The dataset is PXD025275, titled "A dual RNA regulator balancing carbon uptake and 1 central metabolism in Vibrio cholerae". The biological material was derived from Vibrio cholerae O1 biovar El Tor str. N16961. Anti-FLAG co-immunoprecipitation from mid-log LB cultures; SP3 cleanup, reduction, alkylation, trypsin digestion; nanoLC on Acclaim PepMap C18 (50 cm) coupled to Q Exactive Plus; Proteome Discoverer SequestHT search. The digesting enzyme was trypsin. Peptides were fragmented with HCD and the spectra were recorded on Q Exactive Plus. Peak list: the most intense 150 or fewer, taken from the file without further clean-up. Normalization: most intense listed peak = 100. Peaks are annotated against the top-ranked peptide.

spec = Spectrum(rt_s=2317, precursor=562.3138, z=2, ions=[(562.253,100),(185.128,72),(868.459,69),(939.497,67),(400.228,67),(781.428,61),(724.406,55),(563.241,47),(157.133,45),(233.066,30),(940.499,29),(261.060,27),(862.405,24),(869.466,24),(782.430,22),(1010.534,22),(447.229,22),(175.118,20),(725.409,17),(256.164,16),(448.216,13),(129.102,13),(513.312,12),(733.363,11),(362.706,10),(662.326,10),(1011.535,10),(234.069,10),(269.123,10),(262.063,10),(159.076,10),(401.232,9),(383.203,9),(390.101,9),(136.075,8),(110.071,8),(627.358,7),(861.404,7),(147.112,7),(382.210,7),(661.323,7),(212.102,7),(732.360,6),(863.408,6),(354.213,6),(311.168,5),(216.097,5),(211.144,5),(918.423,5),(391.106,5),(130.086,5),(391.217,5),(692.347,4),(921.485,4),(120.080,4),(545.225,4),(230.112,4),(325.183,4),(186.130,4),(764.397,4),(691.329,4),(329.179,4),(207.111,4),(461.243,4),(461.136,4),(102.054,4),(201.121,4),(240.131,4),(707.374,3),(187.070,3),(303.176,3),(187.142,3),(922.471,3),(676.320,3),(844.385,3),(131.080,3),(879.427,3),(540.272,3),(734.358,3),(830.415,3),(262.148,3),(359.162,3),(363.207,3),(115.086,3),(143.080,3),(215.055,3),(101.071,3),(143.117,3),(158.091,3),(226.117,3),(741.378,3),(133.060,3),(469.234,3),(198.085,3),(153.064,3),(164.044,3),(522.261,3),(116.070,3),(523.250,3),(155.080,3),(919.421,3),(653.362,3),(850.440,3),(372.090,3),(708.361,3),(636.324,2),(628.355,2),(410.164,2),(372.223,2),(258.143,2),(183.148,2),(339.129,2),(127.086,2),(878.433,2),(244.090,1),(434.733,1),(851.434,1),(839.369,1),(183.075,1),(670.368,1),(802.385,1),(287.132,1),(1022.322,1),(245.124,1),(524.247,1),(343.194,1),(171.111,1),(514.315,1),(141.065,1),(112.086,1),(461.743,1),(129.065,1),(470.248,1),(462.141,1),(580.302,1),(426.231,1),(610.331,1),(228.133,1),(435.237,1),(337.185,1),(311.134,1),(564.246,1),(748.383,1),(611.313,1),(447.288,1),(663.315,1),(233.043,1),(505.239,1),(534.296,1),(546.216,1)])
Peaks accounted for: y1 +R at 175.118, y2 +Q at 303.176, y3 +P at 400.228, y4 +L at 513.312, y5 +N at 627.358, y6 2+ +P at 362.706, y7 +G at 781.428, y7 2+ at 391.217, y8 +S at 868.459, y8 2+ at 434.733, y9 +A at 939.497, y9 2+ at 470.248, y10 +A at 1010.534, b2 +LA at 185.128, b3 +A at 256.164, b4 +S at 343.194, b7 +GPN at 611.313, y1-NH3 at 158.091, y3-NH3 at 383.203, y5-NH3 at 610.331, y7-NH3 at 764.397, y9-H2O at 921.485, y9-NH3 at 922.471, y9-H2O 2+ at 461.243, b4-H2O at 325.183, b5-H2O at 382.210, b8-NH3 at 707.374, a2 at 157.133, internal AA-CO at 115.086, internal GP-CO at 127.086, internal AS-CO at 131.080, internal AS-H2O at 141.065, internal AA at 143.080, internal GP at 155.080, internal AS at 159.076, internal LP-CO at 183.148, internal ASG-H2O at 198.085, internal LP at 211.144, internal PN at 212.102, internal ASG at 216.097, internal PQ at 226.117, internal NL at 228.133, internal AAS at 230.112, internal GPN at 269.123, internal AASG at 287.132, immonium Q at 101.071, immonium R-NH3 at 112.086, b2 M+1 at 186.130, y6 2+ M+1 at 363.207, y3 M+1 at 401.232, y8 2+ M+1 at 435.237, y9-H2O 2+ M+1 at 461.743, y4 M+1 at 514.315, y7 M+1 at 782.430, y8 M+1 at 869.466, y9 M+1 at 940.499, y10 M+1 at 1011.535
First choice: LAASGPNLPQR, 0.99
Molecular formula: C48H82N16O15 | Calculated mass: 1122.6146 Da | Mass error: -1.3 ppm | Intensity explained: 53% | Bond coverage: 10 of 10 | Protein: Glycerol-3-phosphate acyltransferase (plsB, Q9KVP8) | Taxon: Vibrio cholerae